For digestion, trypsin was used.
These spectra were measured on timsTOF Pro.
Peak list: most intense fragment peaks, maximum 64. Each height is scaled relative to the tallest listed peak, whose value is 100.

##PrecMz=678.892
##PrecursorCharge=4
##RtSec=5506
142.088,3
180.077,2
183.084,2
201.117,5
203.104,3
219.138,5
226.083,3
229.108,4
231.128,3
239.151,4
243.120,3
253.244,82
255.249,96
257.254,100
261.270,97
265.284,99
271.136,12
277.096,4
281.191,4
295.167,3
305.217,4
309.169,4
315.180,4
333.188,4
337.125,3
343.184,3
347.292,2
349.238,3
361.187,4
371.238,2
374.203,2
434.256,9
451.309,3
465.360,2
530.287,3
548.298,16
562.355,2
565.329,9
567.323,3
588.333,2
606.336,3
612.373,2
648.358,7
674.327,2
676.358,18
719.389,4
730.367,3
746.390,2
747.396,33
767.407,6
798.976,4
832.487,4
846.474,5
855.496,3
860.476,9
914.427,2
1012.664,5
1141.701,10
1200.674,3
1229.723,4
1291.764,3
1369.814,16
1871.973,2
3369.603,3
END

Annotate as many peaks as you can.
1012.664 -> y3 | 1141.701 -> y4 | 1369.814 -> y6 | 798.976 -> y8++ | 434.256 -> b1 | 548.298 -> b2 | 676.358 -> b3 | 747.396 -> b4 | 860.476 -> b5 | 562.355 -> y2-H2O | 612.373 -> y5-NH3++ | 530.287 -> b2-H2O | 730.367 -> b4-NH3 | 648.358 -> a3 | 832.487 -> a5

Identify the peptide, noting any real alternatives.
* (+304.21)-ENQALQQNLEVEK(+304.21)EK(+304.21) (very high)

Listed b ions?
b1, b2, b3, b4 and b5.